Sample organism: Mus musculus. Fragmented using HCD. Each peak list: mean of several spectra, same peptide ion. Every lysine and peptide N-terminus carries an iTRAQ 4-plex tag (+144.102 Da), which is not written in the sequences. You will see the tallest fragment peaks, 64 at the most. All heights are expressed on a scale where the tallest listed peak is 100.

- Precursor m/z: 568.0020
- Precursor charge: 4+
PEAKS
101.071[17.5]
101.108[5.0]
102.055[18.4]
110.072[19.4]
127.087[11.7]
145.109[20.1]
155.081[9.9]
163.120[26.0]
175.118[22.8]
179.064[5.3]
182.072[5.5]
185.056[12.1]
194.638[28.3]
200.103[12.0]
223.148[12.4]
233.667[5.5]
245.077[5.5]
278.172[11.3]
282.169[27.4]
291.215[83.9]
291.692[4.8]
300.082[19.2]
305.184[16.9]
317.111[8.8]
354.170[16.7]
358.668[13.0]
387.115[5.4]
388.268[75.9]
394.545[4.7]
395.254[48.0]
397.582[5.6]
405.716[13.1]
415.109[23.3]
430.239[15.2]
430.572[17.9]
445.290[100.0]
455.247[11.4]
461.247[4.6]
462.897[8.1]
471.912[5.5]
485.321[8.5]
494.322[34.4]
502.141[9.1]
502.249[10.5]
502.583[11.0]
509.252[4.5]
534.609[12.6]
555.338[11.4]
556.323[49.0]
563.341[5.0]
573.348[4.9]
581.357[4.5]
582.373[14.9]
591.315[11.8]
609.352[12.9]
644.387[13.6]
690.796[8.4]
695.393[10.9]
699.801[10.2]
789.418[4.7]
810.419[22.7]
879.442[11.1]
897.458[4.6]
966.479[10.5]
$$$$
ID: HIVSNDSSDS[+79.9663]DDEAQGPK
Est. probability: 50%
Could also be: HIVSNDSS[+79.9663]DSDDEAQGPK (confidence 40%); HIVSNDS[+79.9663]SDSDDEAQGPK (confidence 5%)
The site of the modification is ambiguous.
Protein: Cytosolic phospholipase A2 (Pla2g4a, P47713) | Taxon: Mus musculus
Interpreted peaks (first sequence): 291.215 is y1+; 388.268 is y2+; 194.638 is y2++; 445.290 is y3+; 223.148 is y3++; 573.348 is y4+; 644.387 is y5+; 502.249 is y8++; 282.169 is b1+; 395.254 is b2+; 494.322 is b3+; 581.357 is b4+; 695.393 is b5+; 810.419 is b6+; 405.716 is b6++; 897.458 is b7+; 555.338 is y4-H2O+; 556.323 is y4-NH3+; 563.341 is b4-H2O+; 879.442 is b7-H2O+; 966.479 is b8-H2O+; 699.801 is b12-H3PO4++; 127.087 is int. GP-CO; 155.081 is int. GP; 200.103 is int. AQ; 245.077 is int. DE; 317.111 is int. SND; 101.071 is Imm-Q; 102.055 is Imm-E; 110.072 is Imm-H; 145.109 is whole tag